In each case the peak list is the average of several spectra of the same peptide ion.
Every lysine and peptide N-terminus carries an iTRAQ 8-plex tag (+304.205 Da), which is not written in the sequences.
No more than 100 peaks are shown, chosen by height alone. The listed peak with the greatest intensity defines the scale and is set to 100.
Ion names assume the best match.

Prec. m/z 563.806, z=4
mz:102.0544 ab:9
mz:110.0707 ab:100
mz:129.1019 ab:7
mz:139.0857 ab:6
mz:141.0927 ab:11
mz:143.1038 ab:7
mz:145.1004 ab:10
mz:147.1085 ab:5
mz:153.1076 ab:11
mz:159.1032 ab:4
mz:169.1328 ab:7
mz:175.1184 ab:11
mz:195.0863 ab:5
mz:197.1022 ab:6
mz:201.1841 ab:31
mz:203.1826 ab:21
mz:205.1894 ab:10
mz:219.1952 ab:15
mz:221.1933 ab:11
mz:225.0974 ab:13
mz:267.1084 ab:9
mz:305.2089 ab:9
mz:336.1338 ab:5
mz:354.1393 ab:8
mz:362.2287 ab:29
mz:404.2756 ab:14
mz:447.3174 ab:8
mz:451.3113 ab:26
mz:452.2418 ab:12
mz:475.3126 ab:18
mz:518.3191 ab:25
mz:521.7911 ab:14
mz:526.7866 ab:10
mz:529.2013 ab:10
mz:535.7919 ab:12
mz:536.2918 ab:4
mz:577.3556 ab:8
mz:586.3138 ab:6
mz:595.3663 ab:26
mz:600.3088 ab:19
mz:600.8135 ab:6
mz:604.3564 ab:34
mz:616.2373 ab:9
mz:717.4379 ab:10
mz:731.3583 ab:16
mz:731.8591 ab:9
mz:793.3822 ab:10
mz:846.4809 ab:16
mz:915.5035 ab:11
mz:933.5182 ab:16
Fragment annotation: y1 at 451.3113, y3 at 595.3663, b1 at 362.2287, b2 at 475.3126, b3 at 604.3564, b4 at 717.4379, b5 at 846.4809, b6 at 933.5182, b7++ at 535.7919, b8++ at 600.3088, b10++ at 731.3583, y3-H2O at 577.3556, b6-H2O at 915.5035, b7-H2O++ at 526.7866, a2 at 447.3174, internal-SH-CO at 197.1022, internal-SH at 225.0974, internal-HE at 267.1084, internal-ESH at 354.1393, internal-HEFD at 529.2013, Imm-E at 102.0544, Imm-H at 110.0707, intact tag at 305.2089, b7++ iso1 at 536.2918, b8++ iso1 at 600.8135, b10++ iso1 at 731.8591
Suggested sequence: GIEIESHEFDPVGSK, probability 99%
Mods: only the fixed ones
Theoretical neutral mass: 2251.1946 Da
Backbone bonds with an ion: 11 of 14
Stretches of unproven order: F9-D10, P11-V12, G13-S14

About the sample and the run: The sample originates from Arabidopsis thaliana. Fragmented using HCD.